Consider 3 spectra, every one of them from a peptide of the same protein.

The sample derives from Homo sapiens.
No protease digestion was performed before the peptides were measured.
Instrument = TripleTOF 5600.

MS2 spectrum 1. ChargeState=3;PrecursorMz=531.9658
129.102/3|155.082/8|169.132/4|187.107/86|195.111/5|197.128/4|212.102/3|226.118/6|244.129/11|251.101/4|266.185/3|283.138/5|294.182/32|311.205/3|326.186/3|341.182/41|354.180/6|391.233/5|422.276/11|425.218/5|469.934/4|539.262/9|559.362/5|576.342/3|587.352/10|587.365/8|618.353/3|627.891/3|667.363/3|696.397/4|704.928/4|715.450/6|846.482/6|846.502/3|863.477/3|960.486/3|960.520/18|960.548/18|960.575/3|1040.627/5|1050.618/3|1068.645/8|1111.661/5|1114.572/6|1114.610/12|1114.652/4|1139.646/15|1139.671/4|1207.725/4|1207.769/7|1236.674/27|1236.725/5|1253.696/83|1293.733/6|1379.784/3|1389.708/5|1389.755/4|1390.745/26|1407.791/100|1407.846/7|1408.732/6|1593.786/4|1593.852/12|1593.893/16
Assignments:
187.107 y2 +PA
244.129 y3 +G
341.182 y4 +P
195.111 b2 +PP
294.182 b3 +V
391.233 b4 +P
587.352 b6 +PV
715.450 b7 +K
1139.646 b13
1253.696 b14 +N
1407.791 b16 +PG
226.118 y3-H2O
1050.618 b12-H2O
1236.674 b14-NH3
618.353 b14-H2O 2+
667.363 b15-NH3 2+
1389.755 b16-H2O
1390.745 b16-NH3
266.185 a3
559.362 a6
1111.661 a13
1379.784 a16
155.082 int(PG)
169.132 int(PV-CO)
197.128 int(PV)
212.102 int(NP)
283.138 int(ANP)
422.276 int(PPVK)
Putative peptide: PPVPPVKPGAGAANPGPA
Confidence: confident, 99%

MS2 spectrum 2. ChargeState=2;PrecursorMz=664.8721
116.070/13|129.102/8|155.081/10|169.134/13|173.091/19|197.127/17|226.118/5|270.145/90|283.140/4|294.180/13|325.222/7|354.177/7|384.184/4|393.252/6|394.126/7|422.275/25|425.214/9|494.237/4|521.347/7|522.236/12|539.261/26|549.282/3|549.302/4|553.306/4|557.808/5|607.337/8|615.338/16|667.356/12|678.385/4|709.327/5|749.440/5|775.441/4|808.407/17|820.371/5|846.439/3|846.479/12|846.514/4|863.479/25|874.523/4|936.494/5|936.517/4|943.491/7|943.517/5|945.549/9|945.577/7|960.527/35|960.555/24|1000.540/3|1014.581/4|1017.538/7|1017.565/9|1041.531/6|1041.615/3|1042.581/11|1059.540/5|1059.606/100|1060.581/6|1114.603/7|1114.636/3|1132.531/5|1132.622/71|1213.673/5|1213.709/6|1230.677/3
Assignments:
116.070 y1 +P
173.091 y2 +G
270.145 y3 +P
384.184 y4 +N
808.407 y10
936.494 y11 +K
1132.622 y13 +PV
615.338 y14 2+ +P
197.127 b2 +VP
294.180 b3 +P
393.252 b4 +V
521.347 b5 +K
874.523 b10
945.549 b11 +A
1059.606 b12 +N
1213.673 b14 +PG
607.337 b14 2+
155.081 y2-H2O
1042.581 b12-NH3
169.134 a2
226.118 int(PGA)
283.140 int(ANP)
325.222 int(PVK)
354.177 int(AANP)
422.275 int(PPVK)
425.214 int(PGAGAA)
Putative peptide: VPPVKPGAGAANPGP
Confidence: confident, 99%

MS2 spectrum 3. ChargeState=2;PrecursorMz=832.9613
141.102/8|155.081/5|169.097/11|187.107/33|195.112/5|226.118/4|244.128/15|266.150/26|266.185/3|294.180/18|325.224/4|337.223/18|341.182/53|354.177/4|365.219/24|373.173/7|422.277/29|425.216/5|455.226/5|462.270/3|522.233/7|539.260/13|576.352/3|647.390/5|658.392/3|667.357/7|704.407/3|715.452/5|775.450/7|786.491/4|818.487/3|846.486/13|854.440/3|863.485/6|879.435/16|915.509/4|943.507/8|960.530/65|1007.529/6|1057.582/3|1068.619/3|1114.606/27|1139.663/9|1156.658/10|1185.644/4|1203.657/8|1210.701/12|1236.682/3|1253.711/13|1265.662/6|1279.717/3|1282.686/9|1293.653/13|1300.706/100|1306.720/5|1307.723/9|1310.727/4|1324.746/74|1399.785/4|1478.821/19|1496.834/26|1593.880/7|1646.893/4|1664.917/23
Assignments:
187.107 y2 +PA
244.128 y3 +G
341.182 y4 +P
455.226 y5 +N
879.435 y11
1007.529 y12 +K
1203.657 y14 +PV
1300.706 y15 +P
1399.785 y16 +V
1496.834 y17 +P
1593.880 y18 +P
169.097 b2 +AP
266.150 b3 +P
365.219 b4 +V
462.270 b5 +P
658.392 b7 +PV
786.491 b8 +K
1068.619 b12
1139.663 b13 +A
1210.701 b14 +A
1324.746 b15 +N
1478.821 b17 +PG
226.118 y3-H2O
1306.720 b15-H2O
1307.723 b15-NH3
141.102 a2
337.223 a4
1664.917 precursor
155.081 int(PG)
195.112 int(PP)
294.180 int(PPV)
325.224 int(PVK)
354.177 int(AANP)
422.277 int(PPVK)
425.216 int(PGAGAA)
576.352 int(PPVKPG)
Putative peptide: APPVPPVKPGAGAANPGPA
Confidence: confident, 99%

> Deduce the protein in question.
Disintegrin and metalloproteinase domain-containing protein 8 (ADAM8, P78325).

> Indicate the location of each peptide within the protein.
APPVPPVKPGAGAANPGPA (780-798), PPVPPVKPGAGAANPGPA (781-798), VPPVKPGAGAANPGP (783-797).

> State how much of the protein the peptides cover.
2% (19 of 824 residues).